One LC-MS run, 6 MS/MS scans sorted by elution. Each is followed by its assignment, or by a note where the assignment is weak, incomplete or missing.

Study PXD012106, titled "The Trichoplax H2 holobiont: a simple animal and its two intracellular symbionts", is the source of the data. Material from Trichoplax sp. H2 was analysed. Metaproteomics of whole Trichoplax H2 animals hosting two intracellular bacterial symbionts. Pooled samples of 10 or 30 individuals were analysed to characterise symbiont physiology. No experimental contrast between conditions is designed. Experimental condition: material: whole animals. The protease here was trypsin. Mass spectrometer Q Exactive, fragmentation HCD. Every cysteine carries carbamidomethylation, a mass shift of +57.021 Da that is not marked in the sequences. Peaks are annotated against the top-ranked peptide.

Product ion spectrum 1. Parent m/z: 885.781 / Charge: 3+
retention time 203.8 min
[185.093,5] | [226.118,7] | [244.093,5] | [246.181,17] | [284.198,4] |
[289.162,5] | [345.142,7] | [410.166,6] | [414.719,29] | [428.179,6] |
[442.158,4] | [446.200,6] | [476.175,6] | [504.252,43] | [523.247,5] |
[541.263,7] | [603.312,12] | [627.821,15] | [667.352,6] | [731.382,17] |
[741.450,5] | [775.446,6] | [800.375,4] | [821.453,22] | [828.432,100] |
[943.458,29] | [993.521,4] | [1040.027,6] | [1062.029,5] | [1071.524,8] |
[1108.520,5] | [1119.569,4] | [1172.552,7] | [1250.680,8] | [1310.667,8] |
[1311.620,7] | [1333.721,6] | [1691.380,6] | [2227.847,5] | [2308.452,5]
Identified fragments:
289.162 → y2
504.252 → y4
603.312 → y5
731.382 → y6
828.432 → y7
414.719 → y7++
943.458 → y8
1071.524 → y9
1172.552 → y10
345.142 → b3
993.521 → b9
1250.680 → b12
1040.027 → y19-NH3++
428.179 → b4-H2O
541.263 → b5-H2O
1119.569 → b11-H2O
1333.721 → b13-H2O
667.352 → b13-H2O++
226.118 → int. PQ
244.093 → int. QD
Candidate peptides:
1. ETNTIILHASGLTMTQDPQVTNNR isolated at M+1 | probable
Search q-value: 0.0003
Protein: Aminopeptidase (TRIADDRAFT_63531, B3RHX6)

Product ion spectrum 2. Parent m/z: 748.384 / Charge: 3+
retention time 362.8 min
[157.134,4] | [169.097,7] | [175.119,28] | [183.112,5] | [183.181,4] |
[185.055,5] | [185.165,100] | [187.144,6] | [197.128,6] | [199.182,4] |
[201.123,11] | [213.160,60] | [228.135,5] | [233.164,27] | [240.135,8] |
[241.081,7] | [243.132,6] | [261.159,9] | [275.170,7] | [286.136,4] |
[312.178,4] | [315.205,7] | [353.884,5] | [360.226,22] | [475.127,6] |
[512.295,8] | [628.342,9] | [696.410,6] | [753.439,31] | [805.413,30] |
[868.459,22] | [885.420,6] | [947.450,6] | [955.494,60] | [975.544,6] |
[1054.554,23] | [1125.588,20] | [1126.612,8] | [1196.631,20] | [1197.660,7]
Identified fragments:
175.119 → y1
312.178 → y2
512.295 → y4
696.410 → y6
753.439 → y7
868.459 → y8
955.494 → y9
1054.554 → y10
1125.588 → y11
1196.631 → y12
885.420 → y17++
213.160 → b2
360.226 → b3
947.450 → b8
185.165 → a2
183.112 → int. LS-H2O
201.123 → int. LS
233.164 → int. IF-CO
243.132 → int. LE
261.159 → int. IF
475.127 → int. EDDD
Candidate peptides:
1. VIFLEDDDVAAVSN[+0.9840]GALSIHR isolated at M+1 | probable
Protein: glutamine--fructose-6-phosphate transaminase (isomerizing) (TRIADDRAFT_49689, B3RLP7)

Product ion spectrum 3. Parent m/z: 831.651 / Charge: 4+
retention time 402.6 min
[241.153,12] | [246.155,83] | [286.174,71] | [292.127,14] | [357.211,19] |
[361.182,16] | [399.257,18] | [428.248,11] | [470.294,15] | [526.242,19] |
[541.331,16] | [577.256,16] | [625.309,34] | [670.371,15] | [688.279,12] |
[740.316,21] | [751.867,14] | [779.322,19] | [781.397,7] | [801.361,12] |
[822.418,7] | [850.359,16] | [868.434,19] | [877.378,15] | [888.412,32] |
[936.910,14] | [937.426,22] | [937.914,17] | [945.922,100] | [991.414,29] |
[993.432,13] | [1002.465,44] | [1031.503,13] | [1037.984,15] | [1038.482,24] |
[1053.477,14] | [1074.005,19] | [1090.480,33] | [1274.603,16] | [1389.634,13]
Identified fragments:
246.155 → y2
361.182 → y3
577.256 → y5
740.316 → y6
877.378 → y7
991.414 → y8
1090.480 → y9
1274.603 → y11
1389.634 → y12
751.867 → y13++
888.412 → y16++
945.922 → y17++
1002.465 → y18++
1037.984 → y19++
286.174 → b3
399.257 → b4
470.294 → b5
541.331 → b6
670.371 → b7
936.910 → y17-H2O++
781.397 → b8-H2O
868.434 → b9-H2O
1031.503 → b10-H2O
1038.482 → y19++ 13C
Candidate peptides:
1. TAIIAAEESYEAAIN[+0.9840]GTDLDAIVNHYTDDAR | probable
Protein: SnoaL-like domain-containing protein (TRIADDRAFT_63888, B3RW03)

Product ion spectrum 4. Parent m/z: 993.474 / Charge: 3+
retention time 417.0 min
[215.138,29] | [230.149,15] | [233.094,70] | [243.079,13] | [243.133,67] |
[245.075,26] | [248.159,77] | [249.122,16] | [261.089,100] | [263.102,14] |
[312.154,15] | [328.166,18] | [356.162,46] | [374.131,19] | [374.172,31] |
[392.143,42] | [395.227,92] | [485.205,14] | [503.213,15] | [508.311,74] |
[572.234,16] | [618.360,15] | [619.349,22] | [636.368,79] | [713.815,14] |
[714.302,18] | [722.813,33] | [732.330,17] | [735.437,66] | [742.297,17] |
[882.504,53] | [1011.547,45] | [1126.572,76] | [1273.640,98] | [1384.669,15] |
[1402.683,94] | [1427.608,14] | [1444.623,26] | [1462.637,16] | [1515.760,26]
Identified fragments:
248.159 → y2
395.227 → y3
508.311 → y4
636.368 → y5
735.437 → y6
882.504 → y7
1011.547 → y8
1126.572 → y9
1273.640 → y10
1402.683 → y11
1515.760 → y12
261.089 → b2
374.172 → b3
503.213 → b4
1462.637 → b13
230.149 → y2-H2O
618.360 → y5-H2O
1384.669 → y11-H2O
243.079 → b2-H2O
356.162 → b3-H2O
485.205 → b4-H2O
572.234 → b5-H2O
1444.623 → b13-H2O
722.813 → b13-H2O++
233.094 → a2
215.138 → int. TI
243.133 → int. IE
245.075 → int. DE
249.122 → int. FT
263.102 → int. FD
374.131 → int. EFD-H2O
392.143 → int. EFD
Candidate peptides:
1. EMIESIDKDENGTIEFDEFVQLFTK isolated at M+1 | secure
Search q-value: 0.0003
Protein: Fimbrin (TRIADDRAFT_59479, B3S5U5)

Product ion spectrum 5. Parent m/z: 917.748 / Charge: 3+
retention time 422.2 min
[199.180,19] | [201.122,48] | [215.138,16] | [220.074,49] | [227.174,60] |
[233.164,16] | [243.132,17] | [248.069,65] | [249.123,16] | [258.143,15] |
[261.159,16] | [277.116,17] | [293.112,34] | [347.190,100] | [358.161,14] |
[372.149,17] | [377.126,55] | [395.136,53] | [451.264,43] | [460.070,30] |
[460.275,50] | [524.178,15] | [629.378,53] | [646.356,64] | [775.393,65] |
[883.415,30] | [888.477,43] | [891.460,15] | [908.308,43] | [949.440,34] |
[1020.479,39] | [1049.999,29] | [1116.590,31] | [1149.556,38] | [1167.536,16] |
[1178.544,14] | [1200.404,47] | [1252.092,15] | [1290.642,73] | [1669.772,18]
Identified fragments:
347.190 → y3
460.275 → y4
646.356 → y5
775.393 → y6
888.477 → y7
1116.590 → y9
1290.642 → y11
372.149 → b3
908.308 → b7
1200.404 → b9
258.143 → y2-H2O
Candidate peptides:
1. NEQMM[+15.9949]EEYEFLSSDLLEWIAEK isolated at M+1 | uncertain
2. NEQM[+15.9949]MEEYEFLSSDLLEWIAEK isolated at M+1 | uncertain
Protein: Alpha-actinin (TRIADDRAFT_37811, B3S0V2)

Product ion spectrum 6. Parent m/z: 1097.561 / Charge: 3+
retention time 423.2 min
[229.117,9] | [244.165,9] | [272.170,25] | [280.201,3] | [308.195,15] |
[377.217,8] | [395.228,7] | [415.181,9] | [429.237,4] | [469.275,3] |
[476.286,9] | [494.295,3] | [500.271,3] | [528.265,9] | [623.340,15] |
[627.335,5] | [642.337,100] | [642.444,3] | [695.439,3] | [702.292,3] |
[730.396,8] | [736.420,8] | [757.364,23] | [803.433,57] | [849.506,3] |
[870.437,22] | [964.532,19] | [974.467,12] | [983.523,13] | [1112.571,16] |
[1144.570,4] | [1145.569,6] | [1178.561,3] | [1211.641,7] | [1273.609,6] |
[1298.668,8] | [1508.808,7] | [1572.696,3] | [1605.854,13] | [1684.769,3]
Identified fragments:
272.170 → y2
642.337 → y5
757.364 → y6
1112.571 → y9
1211.641 → y10
1298.668 → y11
1508.808 → y13
1605.854 → y14
803.433 → y14++
229.117 → b2
415.181 → b4
528.265 → b5
627.335 → b6
1145.569 → y20-NH3++
500.271 → a5
308.195 → int. LPP
395.228 → int. PPIS
494.295 → int. PPISV
623.340 → int. PPISVE
Candidate peptides:
1. DLEGIVNELQSEEDLPPISVELIDPCIPR isolated at M+1 | probable
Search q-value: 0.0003
Protein: Suppressor of Ty 6 homolog (TRIADDRAFT_59208, B3S561)